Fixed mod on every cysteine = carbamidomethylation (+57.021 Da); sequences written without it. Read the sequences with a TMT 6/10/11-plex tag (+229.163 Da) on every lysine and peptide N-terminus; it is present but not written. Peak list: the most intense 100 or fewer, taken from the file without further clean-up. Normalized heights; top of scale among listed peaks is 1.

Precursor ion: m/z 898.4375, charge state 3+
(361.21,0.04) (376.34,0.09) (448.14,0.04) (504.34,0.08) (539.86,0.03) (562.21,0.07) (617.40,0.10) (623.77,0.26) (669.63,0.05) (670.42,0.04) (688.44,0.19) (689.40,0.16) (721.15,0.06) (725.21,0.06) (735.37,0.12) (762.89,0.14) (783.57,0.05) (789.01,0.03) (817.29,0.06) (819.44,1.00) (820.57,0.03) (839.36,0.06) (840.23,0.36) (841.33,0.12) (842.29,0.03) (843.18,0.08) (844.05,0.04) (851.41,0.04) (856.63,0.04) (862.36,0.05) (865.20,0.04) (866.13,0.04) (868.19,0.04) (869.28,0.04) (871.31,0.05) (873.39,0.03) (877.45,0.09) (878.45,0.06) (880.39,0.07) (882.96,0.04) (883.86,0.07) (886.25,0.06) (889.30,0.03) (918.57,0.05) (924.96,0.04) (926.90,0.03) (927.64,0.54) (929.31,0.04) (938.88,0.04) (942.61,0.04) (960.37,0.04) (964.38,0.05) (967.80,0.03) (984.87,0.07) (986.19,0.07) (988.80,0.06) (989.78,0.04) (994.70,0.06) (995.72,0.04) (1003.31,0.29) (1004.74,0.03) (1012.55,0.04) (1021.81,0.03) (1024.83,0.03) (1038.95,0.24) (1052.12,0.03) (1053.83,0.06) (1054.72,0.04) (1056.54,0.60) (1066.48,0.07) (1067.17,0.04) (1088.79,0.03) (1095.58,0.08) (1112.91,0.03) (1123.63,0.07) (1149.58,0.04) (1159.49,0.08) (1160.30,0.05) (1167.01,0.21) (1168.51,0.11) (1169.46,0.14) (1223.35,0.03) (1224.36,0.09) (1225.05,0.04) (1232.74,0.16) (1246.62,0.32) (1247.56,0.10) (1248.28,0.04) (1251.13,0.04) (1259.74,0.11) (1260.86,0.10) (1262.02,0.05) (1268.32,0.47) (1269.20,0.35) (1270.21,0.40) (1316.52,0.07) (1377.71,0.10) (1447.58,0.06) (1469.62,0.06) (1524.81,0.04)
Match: MSNYDTDLFMPYFEAIQK plus a sodium ion in place of a proton (+21.982 Da), site not determined
Estimated probability: 90%
Protein match: Alanine--tRNA ligase, cytoplasmic (Aars1, Q8BGQ7)
Taxon: Mus musculus
Neutral mass: 2692.291 Da
Peak labels: 361.21: b1; 376.34: y1; 448.14: b2; 504.34: y2; 562.21: b3; 617.40: y3; 623.77: y8^2; 688.44: y4; 762.89: y10^2; 819.44: y11^2; 840.23: b5; 841.33: b5 M+1; 927.64: y13^2; 1003.31: b14^2; 1038.95: b15^2; 1056.54: b7; 1066.48: y15^2; 1095.58: b16^2; 1123.63: y16^2; 1149.58: y7; 1159.49: b17^2; 1167.01: y17^2; 1169.46: b8; 1246.62: y8; 1247.56: y8 M+1; 1316.52: b9; 1377.71: y9; 1447.58: b10; 1524.81: y10

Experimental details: Species of origin: Mus musculus. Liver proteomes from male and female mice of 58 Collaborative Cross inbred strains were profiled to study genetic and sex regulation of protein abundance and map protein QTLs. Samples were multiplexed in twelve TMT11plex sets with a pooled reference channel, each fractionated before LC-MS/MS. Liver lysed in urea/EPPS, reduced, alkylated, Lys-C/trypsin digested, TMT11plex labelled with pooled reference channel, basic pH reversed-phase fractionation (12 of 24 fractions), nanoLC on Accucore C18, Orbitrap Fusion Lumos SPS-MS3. Sample conditions: material: liver; strain: Collaborative Cross inbred strains (mixed); mixed: 10 Collaborative Cross mice of both sexes plus pooled reference channel. The protease here was trypsin. The fragmentation method was CID, and the measurements were made on Orbitrap Fusion Lumos. Fragments were measured at unit resolution, so match them within 0.5 m/z.